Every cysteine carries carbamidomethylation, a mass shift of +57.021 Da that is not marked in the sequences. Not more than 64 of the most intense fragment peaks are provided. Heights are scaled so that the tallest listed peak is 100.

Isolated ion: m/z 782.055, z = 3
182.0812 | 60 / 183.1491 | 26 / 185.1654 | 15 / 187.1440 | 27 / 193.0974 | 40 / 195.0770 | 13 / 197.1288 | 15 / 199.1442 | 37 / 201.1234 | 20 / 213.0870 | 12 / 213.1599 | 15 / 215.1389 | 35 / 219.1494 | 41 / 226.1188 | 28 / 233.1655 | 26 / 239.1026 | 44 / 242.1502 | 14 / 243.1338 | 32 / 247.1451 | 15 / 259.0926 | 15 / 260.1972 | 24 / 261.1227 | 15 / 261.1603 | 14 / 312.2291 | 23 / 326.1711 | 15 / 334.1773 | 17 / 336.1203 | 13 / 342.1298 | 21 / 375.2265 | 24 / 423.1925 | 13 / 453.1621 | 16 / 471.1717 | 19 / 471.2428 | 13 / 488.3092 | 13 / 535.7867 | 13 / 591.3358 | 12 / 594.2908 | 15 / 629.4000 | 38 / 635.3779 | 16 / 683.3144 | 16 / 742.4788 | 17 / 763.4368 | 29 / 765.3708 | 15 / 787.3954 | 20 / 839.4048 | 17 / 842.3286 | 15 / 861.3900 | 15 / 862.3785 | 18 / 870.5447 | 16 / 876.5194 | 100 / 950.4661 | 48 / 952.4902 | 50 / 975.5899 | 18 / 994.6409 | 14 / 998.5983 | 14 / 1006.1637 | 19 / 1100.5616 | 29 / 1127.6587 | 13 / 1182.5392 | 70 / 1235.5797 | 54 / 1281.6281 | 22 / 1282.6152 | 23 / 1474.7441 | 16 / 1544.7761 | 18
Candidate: VFSLDPQYLVDDLRPEFAGY [confident, 99%]
Modified residues: none | Formula: C110H158N24O33 | Explained intensity: 28% | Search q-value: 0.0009 | Protein match: Small ribosomal subunit protein RACK1 (ASC1, P38011) | Observed mass: 2343.143 Da | Residues the ladder does not order: V1-F2, L4-Q7, P15-A18
Peak annotations:
182.0812 | 60 <y1> / 183.1491 | 26 <?> / 185.1654 | 15 <?> / 187.1440 | 27 <?> / 193.0974 | 40 <?> / 195.0770 | 13 <?> / 197.1288 | 15 <?> / 199.1442 | 37 <?> / 201.1234 | 20 <?> / 213.0870 | 12 <?> / 213.1599 | 15 <?> / 215.1389 | 35 <?> / 219.1494 | 41 <a2> / 226.1188 | 28 <?> / 233.1655 | 26 <?> / 239.1026 | 44 <y2> / 242.1502 | 14 <?> / 243.1338 | 32 <?> / 247.1451 | 15 <b2> / 259.0926 | 15 <?> / 260.1972 | 24 <?> / 261.1227 | 15 <?> / 261.1603 | 14 <?> / 312.2291 | 23 <?> / 326.1711 | 15 <internal LDP> / 334.1773 | 17 <b3> / 336.1203 | 13 <?> / 342.1298 | 21 <?> / 375.2265 | 24 <?> / 423.1925 | 13 <?> / 453.1621 | 16 <?> / 471.1717 | 19 <?> / 471.2428 | 13 <?> / 488.3092 | 13 <?> / 535.7867 | 13 <?> / 591.3358 | 12 <?> / 594.2908 | 15 <?> / 629.4000 | 38 <?> / 635.3779 | 16 <?> / 683.3144 | 16 <y6> / 742.4788 | 17 <?> / 763.4368 | 29 <?> / 765.3708 | 15 <?> / 787.3954 | 20 <b7> / 839.4048 | 17 <y7> / 842.3286 | 15 <?> / 861.3900 | 15 <?> / 862.3785 | 18 <?> / 870.5447 | 16 <?> / 876.5194 | 100 <?> / 950.4661 | 48 <b8> / 952.4902 | 50 <y8> / 975.5899 | 18 <?> / 994.6409 | 14 <?> / 998.5983 | 14 <?> / 1006.1637 | 19 <?> / 1100.5616 | 29 <?> / 1127.6587 | 13 <?> / 1182.5392 | 70 <y10> / 1235.5797 | 54 <?> / 1281.6281 | 22 <y11> / 1282.6152 | 23 <?> / 1474.7441 | 16 <?> / 1544.7761 | 18 <?>

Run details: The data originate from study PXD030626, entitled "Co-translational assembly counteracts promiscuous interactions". Species sampled: Saccharomyces cerevisiae. Sample conditions: material: affinity pull-down eluate. Peptides were produced with trypsin as the protease. The experiment used Orbitrap Fusion Lumos as its mass spectrometer. These are deconvoluted peaks, so an ion of higher charge, the precursor included, can appear at its 1+ m/z.